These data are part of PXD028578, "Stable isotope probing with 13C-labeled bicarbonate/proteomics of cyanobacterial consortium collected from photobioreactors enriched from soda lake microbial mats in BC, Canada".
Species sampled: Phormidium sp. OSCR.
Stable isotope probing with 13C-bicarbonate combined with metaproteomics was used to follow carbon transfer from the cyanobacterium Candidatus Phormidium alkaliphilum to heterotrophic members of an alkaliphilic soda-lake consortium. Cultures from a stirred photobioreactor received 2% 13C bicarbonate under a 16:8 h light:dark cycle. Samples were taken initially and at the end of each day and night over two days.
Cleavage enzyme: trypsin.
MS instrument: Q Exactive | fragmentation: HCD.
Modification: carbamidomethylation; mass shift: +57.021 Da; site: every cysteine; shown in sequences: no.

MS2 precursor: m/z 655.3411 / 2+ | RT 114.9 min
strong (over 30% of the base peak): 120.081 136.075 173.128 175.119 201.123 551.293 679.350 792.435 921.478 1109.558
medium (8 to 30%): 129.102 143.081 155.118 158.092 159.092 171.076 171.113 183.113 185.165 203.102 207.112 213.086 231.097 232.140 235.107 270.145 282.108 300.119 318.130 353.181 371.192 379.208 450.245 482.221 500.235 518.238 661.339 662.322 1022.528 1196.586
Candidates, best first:
  LSSTEIQTAFGR (99%)
Calculated mass: 1308.6674 Da; Precursor error: +0.2 ppm; Bond coverage: 11 of 11; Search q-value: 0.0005; Residues whose order the peaks leave open: none
Assignments: 679.350 y6+; 792.435 y7+; 551.293 y5+; 173.128 a2+; 201.123 b2+; 921.478 y8+; 120.081 Imm-F; 175.119 y1+; 1109.558 y10+; 379.208 y3+; 232.140 y2+; 450.245 y4+; 1196.586 y11+; 300.119 int. STE-H2O; 1022.528 y9+; 183.113 b2-H2O+; 231.097 int. TE; 270.145 b3-H2O+; 662.322 y6-NH3+; 213.086 int. TE-H2O; 500.235 b5-H2O+; 158.092 y1-NH3+; 318.130 int. STE; 371.192 b4-H2O+; 661.339 y6-H2O+; 203.102 int. TE-CO